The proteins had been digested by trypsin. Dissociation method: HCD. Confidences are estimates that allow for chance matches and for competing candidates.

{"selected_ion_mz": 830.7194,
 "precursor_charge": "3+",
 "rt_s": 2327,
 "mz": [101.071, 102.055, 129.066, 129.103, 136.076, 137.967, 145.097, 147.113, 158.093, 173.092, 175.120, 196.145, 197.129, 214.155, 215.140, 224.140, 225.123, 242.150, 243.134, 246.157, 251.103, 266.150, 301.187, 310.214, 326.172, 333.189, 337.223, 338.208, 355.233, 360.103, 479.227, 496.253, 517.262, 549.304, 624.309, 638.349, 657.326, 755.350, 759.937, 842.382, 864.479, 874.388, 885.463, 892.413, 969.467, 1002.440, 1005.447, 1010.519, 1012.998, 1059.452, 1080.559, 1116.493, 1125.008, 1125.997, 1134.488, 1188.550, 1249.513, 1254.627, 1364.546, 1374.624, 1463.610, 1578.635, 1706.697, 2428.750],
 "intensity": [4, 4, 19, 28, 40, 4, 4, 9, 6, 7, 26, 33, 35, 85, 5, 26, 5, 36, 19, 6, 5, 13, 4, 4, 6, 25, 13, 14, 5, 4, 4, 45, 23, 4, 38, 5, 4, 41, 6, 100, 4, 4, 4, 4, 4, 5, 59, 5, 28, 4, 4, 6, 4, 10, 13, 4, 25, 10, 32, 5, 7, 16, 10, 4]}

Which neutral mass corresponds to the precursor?
2489.136 Da = 3 × (m/z − 1.00728).

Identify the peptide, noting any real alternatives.
QIIETAKQDVDDEYSMQYSAR
Probability correct: 0.99
Next best: none

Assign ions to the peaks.
101.071 (a1); 102.055 (immonium E); 136.076 (immonium Y); 145.097 (internal-TA-CO); 158.093 (y1-NH3); 173.092 (internal-TA); 175.120 (y1); 214.155 (a2); 215.140 (internal-IE-CO); 224.140 (b2-H2O); 225.123 (b2-NH3); 242.150 (b2); 243.134 (internal-IE); 246.157 (y2); 251.103 (internal-YS); 301.187 (internal-TAK); 333.189 (y3); 337.223 (b3-H2O); 338.208 (b3-NH3); 355.233 (b3); 360.103 (internal-DDE); 479.227 (y4-NH3); 496.253 (y4); 624.309 (y5); 638.349 (b6-H2O); 755.350 (y6); 842.382 (y7); 1005.447 (y8); 1010.519 (b9-NH3); 1059.452 (y18-H2O^2+); 1125.008 (y19^2+); 1134.488 (y9); 1249.513 (y10); 1364.546 (y11); 1463.610 (y12); 1578.635 (y13); 1706.697 (y14)